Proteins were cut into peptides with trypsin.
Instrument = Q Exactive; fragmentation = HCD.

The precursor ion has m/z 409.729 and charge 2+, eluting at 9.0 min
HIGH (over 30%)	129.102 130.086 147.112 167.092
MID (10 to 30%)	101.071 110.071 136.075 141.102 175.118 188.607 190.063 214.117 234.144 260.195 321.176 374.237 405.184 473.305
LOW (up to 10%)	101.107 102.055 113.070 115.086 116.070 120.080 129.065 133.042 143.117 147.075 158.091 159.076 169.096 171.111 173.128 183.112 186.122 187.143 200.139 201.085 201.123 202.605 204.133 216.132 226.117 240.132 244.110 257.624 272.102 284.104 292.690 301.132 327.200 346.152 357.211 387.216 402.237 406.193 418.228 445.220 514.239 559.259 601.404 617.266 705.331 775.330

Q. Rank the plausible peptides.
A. KANMNLK
Reliability: 0.90
Other candidates: none in contention

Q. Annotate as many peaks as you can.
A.
m/z 101.107: a1
m/z 129.102: y1-H2O
m/z 130.086: y1-NH3
m/z 147.112: y1
m/z 183.112: b2-NH3
m/z 200.139: b2
m/z 260.195: y2
m/z 357.211: y3-NH3
m/z 374.237: y3
m/z 445.220: b4
m/z 559.259: b5

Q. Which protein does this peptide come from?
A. Nuclear body protein SP140-like protein (SP140L, Q9H930), residues 249 to 255.